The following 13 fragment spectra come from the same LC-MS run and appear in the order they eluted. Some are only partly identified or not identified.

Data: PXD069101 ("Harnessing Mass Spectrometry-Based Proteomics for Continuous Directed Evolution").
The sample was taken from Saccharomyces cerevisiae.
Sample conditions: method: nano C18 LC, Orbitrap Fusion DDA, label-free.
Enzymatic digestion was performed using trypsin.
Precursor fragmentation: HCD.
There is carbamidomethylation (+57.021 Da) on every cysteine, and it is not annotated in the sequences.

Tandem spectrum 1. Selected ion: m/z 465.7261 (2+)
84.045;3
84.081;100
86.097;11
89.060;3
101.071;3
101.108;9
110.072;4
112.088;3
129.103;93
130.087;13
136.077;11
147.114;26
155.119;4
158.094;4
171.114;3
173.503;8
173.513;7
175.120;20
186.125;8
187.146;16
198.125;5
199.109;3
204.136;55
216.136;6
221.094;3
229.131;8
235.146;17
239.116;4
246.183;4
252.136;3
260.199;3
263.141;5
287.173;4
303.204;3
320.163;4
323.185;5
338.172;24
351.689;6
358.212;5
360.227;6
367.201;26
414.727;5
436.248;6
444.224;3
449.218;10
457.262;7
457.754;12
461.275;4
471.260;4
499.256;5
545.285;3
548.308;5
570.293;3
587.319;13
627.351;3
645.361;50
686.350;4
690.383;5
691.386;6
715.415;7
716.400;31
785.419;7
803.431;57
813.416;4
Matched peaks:
m/z 175.120: y1 +R
m/z 545.285: y5
m/z 239.116: b4-H2O
m/z 101.071: a2
m/z 158.094: a3
m/z 84.045: immonium E-H2O
m/z 112.088: immonium R-NH3
Proposed peptide: GAGAEAGNQR (uncertain)

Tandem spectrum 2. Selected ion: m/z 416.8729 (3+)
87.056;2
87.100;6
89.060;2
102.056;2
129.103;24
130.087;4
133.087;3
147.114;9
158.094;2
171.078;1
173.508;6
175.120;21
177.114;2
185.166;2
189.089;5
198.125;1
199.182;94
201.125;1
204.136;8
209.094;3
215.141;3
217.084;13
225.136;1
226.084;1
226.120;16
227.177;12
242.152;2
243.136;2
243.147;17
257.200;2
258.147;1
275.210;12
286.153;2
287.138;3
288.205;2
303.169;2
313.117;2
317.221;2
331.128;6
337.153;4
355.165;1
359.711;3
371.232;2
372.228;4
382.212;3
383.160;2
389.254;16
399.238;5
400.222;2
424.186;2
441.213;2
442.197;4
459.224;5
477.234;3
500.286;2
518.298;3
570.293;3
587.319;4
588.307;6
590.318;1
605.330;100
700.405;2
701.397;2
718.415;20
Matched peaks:
m/z 147.114: y1 +K
m/z 275.210: y2 +K
m/z 371.232: b3 +KLE
m/z 129.103: y1-H2O
m/z 130.087: y1-NH3
m/z 257.200: y2-H2O
m/z 258.147: y4-H2O++
m/z 177.114: b3-H2O++
m/z 102.056: immonium E
Proposed peptide: KLEDDDEEKK (probable)
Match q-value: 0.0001
Organism: Saccharomyces cerevisiae

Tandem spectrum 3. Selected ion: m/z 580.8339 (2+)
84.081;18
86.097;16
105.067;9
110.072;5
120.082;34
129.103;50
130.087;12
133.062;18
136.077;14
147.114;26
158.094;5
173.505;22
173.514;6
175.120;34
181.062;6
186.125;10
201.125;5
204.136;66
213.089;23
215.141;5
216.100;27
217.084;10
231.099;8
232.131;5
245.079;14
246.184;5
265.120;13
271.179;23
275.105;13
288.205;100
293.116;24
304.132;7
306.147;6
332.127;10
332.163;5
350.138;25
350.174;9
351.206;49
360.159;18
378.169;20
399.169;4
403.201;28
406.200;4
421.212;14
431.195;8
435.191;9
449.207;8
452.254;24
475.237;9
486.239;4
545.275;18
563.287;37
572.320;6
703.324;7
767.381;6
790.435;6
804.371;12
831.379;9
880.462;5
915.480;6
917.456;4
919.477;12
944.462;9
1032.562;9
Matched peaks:
m/z 147.114: y1 +K
m/z 246.184: y2 +V
m/z 790.435: y7
m/z 919.477: y8 +E
m/z 1032.562: y9 +L
m/z 915.480: b8
m/z 129.103: y1-H2O
m/z 130.087: y1-NH3
m/z 572.320: p-NH3++
m/z 84.081: immonium K-NH3
m/z 86.097: immonium L/I
Proposed peptide: KLESQESLVK (probable)
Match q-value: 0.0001
Organism: Saccharomyces cerevisiae

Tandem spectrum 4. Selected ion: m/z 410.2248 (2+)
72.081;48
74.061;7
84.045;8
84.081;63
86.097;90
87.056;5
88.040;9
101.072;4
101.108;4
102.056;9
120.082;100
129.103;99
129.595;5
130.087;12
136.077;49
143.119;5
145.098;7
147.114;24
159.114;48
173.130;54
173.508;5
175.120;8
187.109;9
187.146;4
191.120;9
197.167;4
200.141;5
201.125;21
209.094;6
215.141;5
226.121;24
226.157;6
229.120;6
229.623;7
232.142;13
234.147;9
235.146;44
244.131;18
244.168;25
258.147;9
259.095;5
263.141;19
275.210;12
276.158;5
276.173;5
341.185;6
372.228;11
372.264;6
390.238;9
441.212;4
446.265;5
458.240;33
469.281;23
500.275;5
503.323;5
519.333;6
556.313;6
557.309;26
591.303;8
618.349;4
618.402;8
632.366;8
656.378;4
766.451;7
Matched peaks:
m/z 175.120: y1 +R
m/z 232.142: y2 +G
m/z 458.240: y4 +PE
m/z 229.623: y4++
m/z 557.309: y5 +V
m/z 656.378: y6 +V
m/z 263.141: b2 +YV
m/z 441.212: y4-NH3
m/z 235.146: a2
m/z 72.081: immonium V
m/z 84.045: immonium E-H2O
m/z 102.056: immonium E
m/z 136.077: immonium Y
Proposed peptide: YVVPEGR (secure)
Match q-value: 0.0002
Organism: Saccharomyces cerevisiae

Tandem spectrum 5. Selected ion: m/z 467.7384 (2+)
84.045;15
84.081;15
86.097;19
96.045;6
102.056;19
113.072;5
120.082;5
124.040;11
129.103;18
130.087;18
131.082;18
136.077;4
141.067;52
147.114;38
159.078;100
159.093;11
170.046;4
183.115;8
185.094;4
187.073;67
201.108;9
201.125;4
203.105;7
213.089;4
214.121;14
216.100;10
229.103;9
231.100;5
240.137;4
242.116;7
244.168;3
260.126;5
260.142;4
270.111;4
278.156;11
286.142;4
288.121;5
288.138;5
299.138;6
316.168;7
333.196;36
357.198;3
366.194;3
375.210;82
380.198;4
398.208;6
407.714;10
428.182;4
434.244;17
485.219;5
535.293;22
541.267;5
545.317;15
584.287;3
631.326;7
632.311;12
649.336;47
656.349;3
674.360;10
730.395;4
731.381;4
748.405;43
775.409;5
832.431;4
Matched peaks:
m/z 147.114: y1 +K
m/z 333.196: y2 +W
m/z 434.244: y3 +T
m/z 535.293: y4 +T
m/z 649.336: y5 +N
m/z 748.405: y6 +V
m/z 187.073: b2 +GE
m/z 286.142: b3 +V
m/z 129.103: y1-H2O
m/z 130.087: y1-NH3
m/z 316.168: y2-NH3
m/z 631.326: y5-H2O
m/z 632.311: y5-NH3
m/z 730.395: y6-H2O
m/z 731.381: y6-NH3
m/z 366.194: y6-NH3++
m/z 159.078: a2
m/z 185.094: internal-TT-H2O
m/z 203.105: internal-TT
m/z 214.121: internal-VN
m/z 216.100: internal-NT
m/z 260.142: internal-TW-CO
m/z 288.138: internal-TW
m/z 84.045: immonium E-H2O
m/z 84.081: immonium K-NH3
m/z 102.056: immonium E
m/z 159.093: immonium W
Proposed peptide: GEVNTTWK (secure)
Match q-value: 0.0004
Organism: Saccharomyces cerevisiae
Further peaks fit a co-eluting peptide: TGTEGIPMK, charge 2, m/z 467.24; its peaks: b3 260.126, y2 278.156, y3 375.210, y5 545.317, y6 674.360, y7 775.409, y8 832.431

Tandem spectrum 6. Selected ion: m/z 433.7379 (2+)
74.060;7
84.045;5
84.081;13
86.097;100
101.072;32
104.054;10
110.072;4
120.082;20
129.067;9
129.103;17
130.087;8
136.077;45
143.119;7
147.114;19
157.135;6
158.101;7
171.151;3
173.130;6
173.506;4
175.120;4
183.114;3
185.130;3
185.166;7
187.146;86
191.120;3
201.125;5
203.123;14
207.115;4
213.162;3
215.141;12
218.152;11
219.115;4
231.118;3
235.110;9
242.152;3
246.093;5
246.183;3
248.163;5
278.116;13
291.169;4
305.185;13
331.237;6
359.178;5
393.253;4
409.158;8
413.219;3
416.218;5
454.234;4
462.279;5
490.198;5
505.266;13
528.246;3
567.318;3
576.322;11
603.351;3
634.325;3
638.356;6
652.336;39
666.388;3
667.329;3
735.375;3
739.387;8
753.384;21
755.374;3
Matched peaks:
m/z 147.114: y1 +K
m/z 248.163: y2 +T
m/z 305.185: y3 +G
m/z 505.266: y5 +AE
m/z 652.336: y6 +F
m/z 215.141: b2 +TL
m/z 129.103: y1-H2O
m/z 130.087: y1-NH3
m/z 416.218: y4-H2O
m/z 634.325: y6-H2O
m/z 74.060: a1
m/z 187.146: a2
m/z 191.120: internal-FA-CO
m/z 219.115: internal-FA
m/z 84.045: immonium E-H2O
m/z 84.081: immonium K-NH3
m/z 86.097: immonium L/I
m/z 120.082: immonium F
Proposed peptide: TLFAEGTK (secure)
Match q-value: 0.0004
Organism: Saccharomyces cerevisiae
Further peaks fit a co-eluting peptide: GAYNMIAK, charge 2, m/z 434.23; its peaks: b2 129.067, y2 218.152, y3 331.237, y4 462.279, y5 576.322, y6 739.387

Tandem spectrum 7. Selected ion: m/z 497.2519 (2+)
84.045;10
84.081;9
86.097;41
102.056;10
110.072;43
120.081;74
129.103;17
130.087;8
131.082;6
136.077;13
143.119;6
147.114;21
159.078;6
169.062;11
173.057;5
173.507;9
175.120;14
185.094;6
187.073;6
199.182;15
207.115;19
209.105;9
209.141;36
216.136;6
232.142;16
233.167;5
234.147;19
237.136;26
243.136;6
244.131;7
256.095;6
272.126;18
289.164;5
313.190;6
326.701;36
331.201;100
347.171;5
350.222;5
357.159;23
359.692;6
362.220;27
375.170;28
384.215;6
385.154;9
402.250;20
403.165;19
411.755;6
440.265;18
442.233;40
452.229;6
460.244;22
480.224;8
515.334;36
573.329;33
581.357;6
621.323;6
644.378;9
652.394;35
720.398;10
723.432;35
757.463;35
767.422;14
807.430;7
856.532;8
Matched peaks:
m/z 147.114: y1 +K
m/z 234.147: y2 +S
m/z 331.201: y3 +P
m/z 460.244: y4 +E
m/z 573.329: y5 +L
m/z 720.398: y6 +F
m/z 807.430: y7 +S
m/z 187.073: b2 +EG
m/z 129.103: y1-H2O
m/z 130.087: y1-NH3
m/z 216.136: y2-H2O
m/z 313.190: y3-H2O
m/z 442.233: y4-H2O
m/z 169.062: b2-H2O
m/z 256.095: b3-H2O
m/z 403.165: b4-H2O
m/z 102.056: a1
m/z 159.078: a2
m/z 84.045: immonium E-H2O
m/z 84.081: immonium K-NH3
m/z 86.097: immonium L/I
m/z 120.081: immonium F
Proposed peptide: EGSFLEPSK (secure)
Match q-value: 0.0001
Organism: Saccharomyces cerevisiae

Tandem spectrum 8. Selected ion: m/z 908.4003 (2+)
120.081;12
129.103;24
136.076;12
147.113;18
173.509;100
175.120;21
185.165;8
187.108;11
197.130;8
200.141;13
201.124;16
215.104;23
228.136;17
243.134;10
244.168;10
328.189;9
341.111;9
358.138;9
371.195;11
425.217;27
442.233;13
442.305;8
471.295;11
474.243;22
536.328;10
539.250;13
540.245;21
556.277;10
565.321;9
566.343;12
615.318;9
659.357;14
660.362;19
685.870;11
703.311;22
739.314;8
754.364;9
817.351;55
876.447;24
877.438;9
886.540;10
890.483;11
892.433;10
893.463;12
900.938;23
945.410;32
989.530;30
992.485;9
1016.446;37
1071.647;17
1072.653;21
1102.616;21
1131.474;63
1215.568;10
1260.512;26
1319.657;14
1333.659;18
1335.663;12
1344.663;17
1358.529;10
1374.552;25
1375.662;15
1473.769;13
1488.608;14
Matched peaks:
m/z 175.120: y1 +R
m/z 425.217: y3 +YS
m/z 540.245: y4 +D
m/z 703.311: y5 +Y
m/z 817.351: y6 +N
m/z 945.410: y7 +Q
m/z 1016.446: y8 +A
m/z 1131.474: y9 +D
m/z 1260.512: y10 +E
m/z 1374.552: y11 +N
m/z 1488.608: y12 +N
m/z 215.104: b2 +VD
m/z 328.189: b3 +L
m/z 442.233: b4 +N
m/z 556.277: b5 +N
m/z 539.250: b5-NH3
m/z 187.108: a2
m/z 358.138: internal-NNE
m/z 136.076: immonium Y
Proposed peptide: VDLNNEDAQNYDYSR (secure)
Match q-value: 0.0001
Organism: Saccharomyces cerevisiae

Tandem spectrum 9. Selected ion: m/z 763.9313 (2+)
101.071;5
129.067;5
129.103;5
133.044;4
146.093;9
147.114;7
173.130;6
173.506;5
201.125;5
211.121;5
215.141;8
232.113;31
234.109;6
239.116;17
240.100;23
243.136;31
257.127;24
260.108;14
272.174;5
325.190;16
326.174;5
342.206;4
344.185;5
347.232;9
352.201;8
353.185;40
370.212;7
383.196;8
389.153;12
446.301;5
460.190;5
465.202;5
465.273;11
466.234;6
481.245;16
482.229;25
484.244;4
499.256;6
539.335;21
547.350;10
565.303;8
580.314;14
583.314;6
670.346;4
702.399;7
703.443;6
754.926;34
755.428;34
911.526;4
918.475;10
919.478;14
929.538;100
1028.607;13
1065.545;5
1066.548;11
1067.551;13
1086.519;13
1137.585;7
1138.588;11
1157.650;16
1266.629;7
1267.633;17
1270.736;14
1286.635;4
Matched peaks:
m/z 147.114: y1 +K
m/z 1028.607: y8
m/z 1157.650: y9 +E
m/z 1270.736: y10 +L
m/z 257.127: b2 +QQ
m/z 370.212: b3 +L
m/z 499.256: b4 +E
m/z 129.103: y1-H2O
m/z 201.125: y2-NH3
m/z 239.116: b2-H2O
m/z 240.100: b2-NH3
m/z 352.201: b3-H2O
m/z 353.185: b3-NH3
m/z 481.245: b4-H2O
m/z 482.229: b4-NH3
m/z 101.071: a1
m/z 754.926: p-H2O++
m/z 755.428: p-H2O++ isotope
Proposed peptide: QQLELERRQQAK (probable)
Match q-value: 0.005
Organism: Saccharomyces cerevisiae

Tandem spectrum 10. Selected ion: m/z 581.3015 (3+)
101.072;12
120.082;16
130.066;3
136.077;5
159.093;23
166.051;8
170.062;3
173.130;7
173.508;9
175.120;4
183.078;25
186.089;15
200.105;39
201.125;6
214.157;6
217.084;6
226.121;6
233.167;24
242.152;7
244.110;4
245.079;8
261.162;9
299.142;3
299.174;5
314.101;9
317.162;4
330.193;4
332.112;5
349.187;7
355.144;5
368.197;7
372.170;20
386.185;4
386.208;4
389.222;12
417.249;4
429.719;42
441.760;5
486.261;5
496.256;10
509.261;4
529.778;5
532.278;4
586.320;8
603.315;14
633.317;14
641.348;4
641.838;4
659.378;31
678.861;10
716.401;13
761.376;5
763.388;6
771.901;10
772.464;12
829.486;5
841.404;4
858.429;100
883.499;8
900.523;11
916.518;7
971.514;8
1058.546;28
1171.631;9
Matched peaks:
m/z 175.120: y1 +R
m/z 349.187: y3 +SS
m/z 496.256: y4 +F
m/z 633.317: y5 +H
m/z 317.162: y5++
m/z 761.376: y6 +Q
m/z 858.429: y7 +P
m/z 429.719: y7++
m/z 971.514: y8 +I
m/z 486.261: y8++
m/z 1058.546: y9 +S
m/z 529.778: y9++
m/z 1171.631: y10 +I
m/z 586.320: y10++
m/z 678.861: y12++ +GQ
m/z 771.901: y13++ +W
m/z 200.105: b2 +AQ
m/z 386.185: b3 +W
m/z 841.404: y7-NH3
m/z 641.348: y11-H2O++
m/z 641.838: y11-NH3++
m/z 763.388: y13-NH3++
m/z 183.078: b2-NH3
m/z 173.130: internal-IS-CO
m/z 186.089: internal-GQ
m/z 201.125: internal-IS
m/z 214.157: internal-QI-CO
m/z 226.121: internal-PQ
m/z 242.152: internal-QI
m/z 244.110: internal-WG
m/z 299.174: internal-GQI
m/z 372.170: internal-QWG
m/z 386.208: internal-GQIS
m/z 101.072: immonium Q
m/z 120.082: immonium F
m/z 159.093: immonium W
Proposed peptide: AQWGQISIPQHFSSR (secure)
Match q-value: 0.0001
Organism: Saccharomyces cerevisiae

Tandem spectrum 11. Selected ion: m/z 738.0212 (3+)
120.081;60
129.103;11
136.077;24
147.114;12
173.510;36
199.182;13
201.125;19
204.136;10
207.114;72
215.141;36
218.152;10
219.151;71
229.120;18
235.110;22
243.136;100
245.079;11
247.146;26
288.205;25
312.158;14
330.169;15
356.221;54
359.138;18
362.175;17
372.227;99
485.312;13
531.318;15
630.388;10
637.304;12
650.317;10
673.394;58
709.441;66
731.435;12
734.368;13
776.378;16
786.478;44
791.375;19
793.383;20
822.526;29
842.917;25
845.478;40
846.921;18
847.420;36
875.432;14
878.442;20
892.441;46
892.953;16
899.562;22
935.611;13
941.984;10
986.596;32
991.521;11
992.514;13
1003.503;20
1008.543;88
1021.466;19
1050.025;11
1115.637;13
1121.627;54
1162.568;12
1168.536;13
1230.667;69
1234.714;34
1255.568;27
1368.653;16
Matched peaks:
m/z 147.114: y1 +K
m/z 791.375: y7
m/z 1021.466: y9 +ET
m/z 1168.536: y10 +F
m/z 1255.568: y11 +S
m/z 1368.653: y12 +L
m/z 734.368: y13++ +V
m/z 846.921: y16++ +PGA
m/z 875.432: y17++ +G
m/z 235.110: b2 +SF
m/z 129.103: y1-H2O
m/z 207.114: a2
m/z 120.081: immonium F
m/z 847.420: y16++ isotope
Proposed peptide: SFNNGPGAVLSFETGSFEHSK (secure)
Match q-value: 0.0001
Organism: Saccharomyces cerevisiae

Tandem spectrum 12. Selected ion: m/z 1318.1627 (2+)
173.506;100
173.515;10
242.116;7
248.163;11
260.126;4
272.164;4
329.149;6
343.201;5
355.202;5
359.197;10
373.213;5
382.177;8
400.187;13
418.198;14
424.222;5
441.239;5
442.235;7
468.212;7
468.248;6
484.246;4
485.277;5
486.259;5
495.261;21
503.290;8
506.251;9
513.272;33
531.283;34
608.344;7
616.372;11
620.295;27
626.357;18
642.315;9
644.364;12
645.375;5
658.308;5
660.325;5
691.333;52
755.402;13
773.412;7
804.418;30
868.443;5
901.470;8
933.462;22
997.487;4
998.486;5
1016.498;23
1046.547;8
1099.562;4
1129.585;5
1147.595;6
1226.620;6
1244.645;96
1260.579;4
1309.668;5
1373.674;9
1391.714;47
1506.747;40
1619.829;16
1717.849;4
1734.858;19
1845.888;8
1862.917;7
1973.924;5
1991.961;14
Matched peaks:
m/z 248.163: y2 +TK
m/z 506.251: y4 +EE
m/z 620.295: y5 +N
m/z 691.333: y6 +A
m/z 804.418: y7 +I
m/z 933.462: y8 +E
m/z 1046.547: y9 +L
m/z 1147.595: y10 +T
m/z 1244.645: y11 +P
m/z 1391.714: y12 +F
m/z 1506.747: y13 +D
m/z 1619.829: y14 +I
m/z 1734.858: y15 +D
m/z 1862.917: y16 +Q
m/z 1991.961: y17 +E
m/z 272.164: b3 +IGT
m/z 359.197: b4 +S
m/z 531.283: b6 +TA
m/z 644.364: b7 +I
m/z 773.412: b8 +E
m/z 901.470: b9 +Q
m/z 1016.498: b10 +D
m/z 1129.585: b11 +I
m/z 1845.888: y16-NH3
m/z 442.235: b5-H2O
m/z 513.272: b6-H2O
m/z 626.357: b7-H2O
m/z 755.402: b8-H2O
m/z 998.486: b10-H2O
m/z 1373.674: b13-H2O
m/z 503.290: a6
m/z 616.372: a7
m/z 242.116: internal-STA-H2O
m/z 260.126: internal-STA
m/z 373.213: internal-STAI
m/z 441.239: internal-PTLE
Proposed peptide: IGTSTAIEQDIDFPTLEIANEETK (secure)
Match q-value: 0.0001
Organism: Saccharomyces cerevisiae

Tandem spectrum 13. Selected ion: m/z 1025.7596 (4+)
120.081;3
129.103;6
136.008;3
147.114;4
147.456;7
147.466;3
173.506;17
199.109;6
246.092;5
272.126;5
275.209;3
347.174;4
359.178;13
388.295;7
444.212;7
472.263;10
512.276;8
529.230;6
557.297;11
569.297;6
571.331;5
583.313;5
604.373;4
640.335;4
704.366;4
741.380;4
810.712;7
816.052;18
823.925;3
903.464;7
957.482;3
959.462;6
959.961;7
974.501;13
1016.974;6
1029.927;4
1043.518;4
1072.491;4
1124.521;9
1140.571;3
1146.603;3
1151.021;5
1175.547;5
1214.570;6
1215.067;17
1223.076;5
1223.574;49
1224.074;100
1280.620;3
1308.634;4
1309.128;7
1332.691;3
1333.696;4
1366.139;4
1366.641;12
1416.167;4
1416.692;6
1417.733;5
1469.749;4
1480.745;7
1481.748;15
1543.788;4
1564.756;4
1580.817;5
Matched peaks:
m/z 147.114: y1 +K
m/z 275.209: y2 +K
m/z 388.295: y3 +L
m/z 604.373: y5 +TD
m/z 1146.603: y10
m/z 1332.691: y11 +W
m/z 1469.749: y12 +H
m/z 959.462: y16++
m/z 1223.076: y21++
m/z 444.212: b4
m/z 557.297: b5 +I
m/z 704.366: b6 +F
m/z 903.464: b8 +AQ
m/z 974.501: b9 +A
m/z 129.103: y1-H2O
m/z 472.263: y8-H2O++
m/z 1214.570: y21-NH3++
m/z 957.482: b9-NH3
m/z 1140.571: b11-H2O
m/z 272.126: internal-VDG
m/z 347.174: internal-FAQ
m/z 512.276: internal-PSIVD
m/z 569.297: internal-PSIVDG
m/z 120.081: immonium F
m/z 959.961: y16++ isotope
m/z 1215.067: y21-NH3++ isotope
m/z 1333.696: y11 isotope
Proposed peptide: LSENIFAQAPSIVDGLPTSQNGFEDHWNAEEVTDLKK (probable)
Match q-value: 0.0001
Organism: Saccharomyces cerevisiae